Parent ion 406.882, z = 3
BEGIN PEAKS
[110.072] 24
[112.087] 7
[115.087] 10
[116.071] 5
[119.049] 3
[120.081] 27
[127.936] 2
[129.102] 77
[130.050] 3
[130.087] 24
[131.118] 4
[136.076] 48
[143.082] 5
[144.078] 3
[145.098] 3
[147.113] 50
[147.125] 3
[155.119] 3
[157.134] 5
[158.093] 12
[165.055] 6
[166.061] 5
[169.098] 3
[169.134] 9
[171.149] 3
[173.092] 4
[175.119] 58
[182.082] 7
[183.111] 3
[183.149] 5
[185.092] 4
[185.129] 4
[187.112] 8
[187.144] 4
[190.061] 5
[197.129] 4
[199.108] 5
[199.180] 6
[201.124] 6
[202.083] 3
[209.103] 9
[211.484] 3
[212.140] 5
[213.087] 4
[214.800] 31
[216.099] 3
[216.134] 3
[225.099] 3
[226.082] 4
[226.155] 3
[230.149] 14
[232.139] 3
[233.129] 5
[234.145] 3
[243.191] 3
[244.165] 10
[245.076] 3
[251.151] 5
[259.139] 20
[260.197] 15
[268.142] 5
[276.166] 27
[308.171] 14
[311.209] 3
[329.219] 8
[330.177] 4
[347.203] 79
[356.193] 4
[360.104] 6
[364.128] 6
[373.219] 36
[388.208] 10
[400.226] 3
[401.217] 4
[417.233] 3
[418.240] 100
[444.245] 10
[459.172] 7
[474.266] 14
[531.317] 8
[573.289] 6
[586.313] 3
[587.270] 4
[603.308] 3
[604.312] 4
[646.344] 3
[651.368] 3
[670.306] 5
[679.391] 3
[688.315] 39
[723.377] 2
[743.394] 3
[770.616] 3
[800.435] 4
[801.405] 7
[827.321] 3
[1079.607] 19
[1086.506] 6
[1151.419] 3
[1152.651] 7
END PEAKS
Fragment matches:
- imm(R-NH3), 112.087
- y1-NH3+, 158.093
- y1+, 175.119
- b2-H2O+, 212.140
- b2+, 230.149
- y2-NH3+, 259.139
- y2+, 276.166
- b3-H2O+, 311.209
- b3+, 329.219
- y3-NH3+, 330.177
- y3+, 347.203
- DED internal, 360.104
- y4-H2O+, 400.226
- y4-NH3+, 401.217
- y4+, 418.240
- b4+, 444.245
- VDED internal, 459.172
- y5+, 531.317
- b5+, 573.289
- y6+, 646.344
- b6-H2O+, 670.306
- b6+, 688.315
- b7+, 801.405
Proposed sequence: TKVDEDLAATR
Match confidence: almost certain, 98%
Monoisotopic mass: 1217.6252 Da
Share of listed intensity explained: 40%
Bond coverage: 9 of 10
Source protein: Immunity related GTPase cinema (Irgc, D3Z720)
Protein positions: 166-176
Stretches of unproven order: T1-K2

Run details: Taxon: Mus musculus. Conditions of this sample: material: testis; genotype: wild type; time: adult; extract: immunoprecipitate. Peptides were produced with trypsin as the protease. What were the spectra measured on? Q Exactive. Processing: isotope clusters collapsed and converted to charge 1; other peaks left as measured.